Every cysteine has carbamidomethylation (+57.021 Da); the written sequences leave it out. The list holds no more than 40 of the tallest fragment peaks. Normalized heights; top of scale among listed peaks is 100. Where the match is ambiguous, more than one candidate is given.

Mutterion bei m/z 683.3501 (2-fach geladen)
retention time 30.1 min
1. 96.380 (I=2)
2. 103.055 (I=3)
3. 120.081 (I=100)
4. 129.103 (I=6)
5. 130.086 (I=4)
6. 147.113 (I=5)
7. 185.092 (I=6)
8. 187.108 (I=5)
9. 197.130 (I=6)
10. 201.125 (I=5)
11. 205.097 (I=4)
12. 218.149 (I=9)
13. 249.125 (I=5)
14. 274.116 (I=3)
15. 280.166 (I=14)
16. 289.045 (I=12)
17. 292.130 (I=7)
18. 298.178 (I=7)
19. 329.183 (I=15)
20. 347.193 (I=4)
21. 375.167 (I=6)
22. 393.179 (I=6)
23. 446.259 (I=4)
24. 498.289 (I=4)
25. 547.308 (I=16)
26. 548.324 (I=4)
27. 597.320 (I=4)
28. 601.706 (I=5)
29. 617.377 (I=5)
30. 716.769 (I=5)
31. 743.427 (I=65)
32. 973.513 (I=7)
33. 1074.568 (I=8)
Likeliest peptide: SGFTTEPVTVEAK 99%
PTMs: none
Formula: C60H96N14O22
Calculated mass: 1364.6824 Da
Precursor mass error: +2.4 ppm
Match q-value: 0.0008
Neutral mass: 1364.686 Da
Stretches of unproven order: S1-F3, T5-E6, P7-V8
Explained peaks: {"imm. F": 120.081, "y1-H2O": 129.103, "y1-NH3": 130.086, "y1": 147.113, "int PV": 197.130, "y2-NH3": 201.125, "int GF": 205.097, "y2": 218.149, "int FT": 249.125, "b3-H2O": 274.116, "int PVT-H2O": 280.166, "b3": 292.130, "int PVT": 298.178, "y3-H2O": 329.183, "y3": 347.193, "b4-H2O": 375.167, "b4": 393.179, "y4": 446.259, "y5": 547.308, "int PVTVEA": 597.320, "y7": 743.427, "y9": 973.513, "y10": 1074.568}

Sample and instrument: Source organism: Rattus norvegicus. Sample details: material: liver subcellular fraction; extract: co-immunoprecipitation. Cleaved with trypsin.